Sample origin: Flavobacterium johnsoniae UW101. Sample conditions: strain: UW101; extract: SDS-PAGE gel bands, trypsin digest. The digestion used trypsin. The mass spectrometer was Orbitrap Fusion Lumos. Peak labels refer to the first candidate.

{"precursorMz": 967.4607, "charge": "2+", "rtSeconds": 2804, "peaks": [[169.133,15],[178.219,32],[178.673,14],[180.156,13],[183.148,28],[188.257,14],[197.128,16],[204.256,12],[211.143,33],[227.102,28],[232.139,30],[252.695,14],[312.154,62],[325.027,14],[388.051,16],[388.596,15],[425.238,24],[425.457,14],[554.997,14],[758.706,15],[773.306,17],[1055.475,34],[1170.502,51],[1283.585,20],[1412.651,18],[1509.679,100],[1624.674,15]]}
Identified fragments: 169.13 = internal PV-CO, 183.15 = a2, 197.13 = internal PV, 211.14 = b2, 227.10 = internal PE, 232.14 = y2, 312.15 = internal PVD, 425.24 = b4, 1055.48 = y8, 1170.50 = y9, 1283.59 = y10, 1509.68 = y12
Putative peptide: LPVDPEIDETEVFW(diox)GR - doubtful, 35%; none of these - leaning, 65%
Measured neutral mass: 1932.907 Da